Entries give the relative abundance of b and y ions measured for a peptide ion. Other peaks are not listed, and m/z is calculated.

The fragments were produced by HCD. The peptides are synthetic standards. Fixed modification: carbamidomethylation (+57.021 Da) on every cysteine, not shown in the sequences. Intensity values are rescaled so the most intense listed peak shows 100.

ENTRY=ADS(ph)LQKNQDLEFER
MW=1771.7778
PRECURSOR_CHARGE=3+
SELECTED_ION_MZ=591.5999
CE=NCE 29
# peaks
175.12 23 <y1>
187.07 17 <b2>
304.16 10 <y2>
347.18 4 <y5²⁺>
354.07 10 <b3>
419.18 5 <b7²⁺>
451.23 60 <y3>
540.72 10 <b9²⁺>
580.27 100 <y4>
589.79 29 <y9²⁺>
595.21 4 <b5>
597.26 5 <b10²⁺>
653.82 19 <y10²⁺>
693.36 60 <y5>
710.36 9 <y11²⁺>
723.31 4 <b6>
793.86 18 <y12²⁺>
808.38 45 <y6>
837.35 4 <b7>
851.38 4 <y13²⁺>
936.44 9 <y7>
965.41 5 <b8>
1050.49 13 <y8>
1080.44 6 <b9>
1178.58 4 <y9>

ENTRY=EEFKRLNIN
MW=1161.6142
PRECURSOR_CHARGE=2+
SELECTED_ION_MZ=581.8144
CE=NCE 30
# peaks
133.06 59 <y1>
246.14 31 <y2>
259.09 62 <b2>
452.77 100 <y7²⁺>
459.25 38 <b7²⁺>
515.79 59 <b8²⁺>
517.29 28 <y8²⁺>
629.37 45 <y5>
690.36 14 <b5>
757.47 34 <y6>
904.54 48 <y7>
917.48 34 <b7>
1030.57 21 <b8>

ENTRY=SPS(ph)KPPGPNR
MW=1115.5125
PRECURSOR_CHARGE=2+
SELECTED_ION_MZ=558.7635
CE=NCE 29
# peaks
175.12 2 <y1>
185.09 7 <b2>
319.17 31 <y6²⁺>
352.09 2 <b3>
383.22 20 <y7²⁺>
386.21 1 <y3>
443.24 3 <y4>
466.72 8 <y8²⁺>
480.19 11 <b4>
540.29 16 <y5>
637.34 100 <y6>
765.44 10 <y7>

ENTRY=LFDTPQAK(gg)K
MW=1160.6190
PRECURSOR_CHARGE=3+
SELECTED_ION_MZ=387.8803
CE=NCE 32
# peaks
147.11 17 <y1>
261.16 38 <b2>
343.20 97 <y5²⁺>
376.19 27 <b3>
389.25 55 <y2>
393.73 7 <y6²⁺>
460.29 100 <y3>
477.23 34 <b4>
574.29 2 <b5>
588.35 31 <y4>
685.40 98 <y5>
786.45 11 <y6>
901.47 8 <y7>

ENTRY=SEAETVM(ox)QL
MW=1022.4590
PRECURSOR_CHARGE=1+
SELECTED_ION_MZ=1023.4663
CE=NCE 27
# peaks
217.08 2 <b2>
260.16 11 <y2>
288.12 4 <b3>
407.20 100 <y3>
417.16 7 <b4>
506.26 19 <y4>
518.21 11 <b5>
607.31 14 <y5>
617.28 25 <b6>
736.35 6 <y6>
764.31 20 <b7>
807.39 8 <y7>
892.37 16 <b8>

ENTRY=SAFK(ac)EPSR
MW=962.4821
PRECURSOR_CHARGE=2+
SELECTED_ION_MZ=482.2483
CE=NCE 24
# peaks
159.08 16 <b2>
175.12 1 <y1>
262.15 1 <y2>
306.14 6 <b3>
329.68 5 <y5²⁺>
359.20 28 <y3>
403.21 100 <y6²⁺>
438.73 9 <y7²⁺>
476.25 9 <b4>
488.25 40 <y4>
605.29 5 <b5>
658.35 41 <y5>
805.42 39 <y6>

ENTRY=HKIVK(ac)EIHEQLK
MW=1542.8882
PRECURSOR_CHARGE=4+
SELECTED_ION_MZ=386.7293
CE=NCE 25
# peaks
147.11 36 <y1>
239.66 3 <b4²⁺>
260.20 15 <y2>
266.16 14 <b2>
324.71 14 <b5²⁺>
327.68 16 <y5²⁺>
343.21 38 <b8³⁺>
356.20 3 <y8³⁺>
379.25 11 <b3>
384.22 45 <y6²⁺>
386.22 100 <b9³⁺>
388.26 11 <y3>
389.23 34 <b6²⁺>
428.91 90 <b10³⁺>
445.78 16 <b7²⁺>
448.75 9 <y7²⁺>
469.62 13 <y11³⁺>
514.31 37 <b8²⁺>
517.30 46 <y4>
533.80 45 <y8²⁺>
578.83 38 <b9²⁺>
583.33 11 <y9²⁺>
642.86 61 <b10²⁺>
654.36 14 <y5>
777.46 11 <b6>
890.55 5 <b7>

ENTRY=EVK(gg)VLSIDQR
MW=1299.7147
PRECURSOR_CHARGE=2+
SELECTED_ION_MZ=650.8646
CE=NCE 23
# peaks
175.12 6 <y1>
229.12 5 <b2>
303.18 19 <y2>
342.21 12 <b5²⁺>
418.20 34 <y3>
471.26 37 <b3>
531.29 17 <y4>
536.81 89 <y8²⁺>
570.32 15 <b4>
586.34 7 <y9²⁺>
618.32 89 <y5>
683.41 17 <b5>
731.40 100 <y6>
770.44 4 <b6>
830.47 77 <y7>
883.52 9 <b7>
998.55 7 <b8>
1072.61 13 <y8>

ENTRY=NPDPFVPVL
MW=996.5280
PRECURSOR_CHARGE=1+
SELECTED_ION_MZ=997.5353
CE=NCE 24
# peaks
212.10 3 <b2>
327.13 2 <b3>
328.22 7 <y3>
427.29 2 <y4>
571.25 7 <b5>
670.32 100 <b6>
671.41 11 <y6>
767.37 1 <b7>
786.44 2 <y7>
866.44 8 <b8>
883.49 3 <y8>